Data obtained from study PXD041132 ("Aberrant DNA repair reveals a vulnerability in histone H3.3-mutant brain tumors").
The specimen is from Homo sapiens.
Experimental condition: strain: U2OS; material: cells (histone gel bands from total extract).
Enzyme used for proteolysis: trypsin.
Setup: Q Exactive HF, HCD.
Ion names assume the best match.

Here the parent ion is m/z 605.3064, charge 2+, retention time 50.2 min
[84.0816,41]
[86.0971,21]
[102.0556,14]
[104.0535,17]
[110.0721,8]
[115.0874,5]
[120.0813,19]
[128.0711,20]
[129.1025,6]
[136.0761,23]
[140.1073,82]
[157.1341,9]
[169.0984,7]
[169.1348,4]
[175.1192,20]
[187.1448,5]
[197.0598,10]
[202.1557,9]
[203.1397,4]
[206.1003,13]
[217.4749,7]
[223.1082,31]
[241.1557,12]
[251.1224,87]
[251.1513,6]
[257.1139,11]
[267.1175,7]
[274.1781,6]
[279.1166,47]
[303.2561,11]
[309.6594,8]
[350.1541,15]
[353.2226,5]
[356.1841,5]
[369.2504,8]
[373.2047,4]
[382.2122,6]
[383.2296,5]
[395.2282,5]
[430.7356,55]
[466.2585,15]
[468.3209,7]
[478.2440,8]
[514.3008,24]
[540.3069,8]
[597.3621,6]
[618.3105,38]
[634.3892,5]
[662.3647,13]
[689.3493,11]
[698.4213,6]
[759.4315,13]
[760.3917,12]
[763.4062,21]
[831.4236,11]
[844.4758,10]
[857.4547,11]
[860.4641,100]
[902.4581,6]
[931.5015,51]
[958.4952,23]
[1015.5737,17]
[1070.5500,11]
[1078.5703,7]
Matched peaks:
175.1192,y(1)
662.3647,y(4)
763.4062,y(5)
382.2122,y(5) 2+
860.4641,y(6)
430.7356,y(6) 2+
931.5015,y(7)
466.2585,y(7) 2+
1078.5703,y(8)
279.1166,b(2)
350.1541,b(3)
373.2047,y(5)-H2O 2+
251.1224,a(2)
169.0984,int. AP
104.0535,Imm-M
120.0813,Imm-F
Top candidate: MFAPTK(lac)TWR
Conf.: 70%
Precursor neutral mass: 1208.598 Da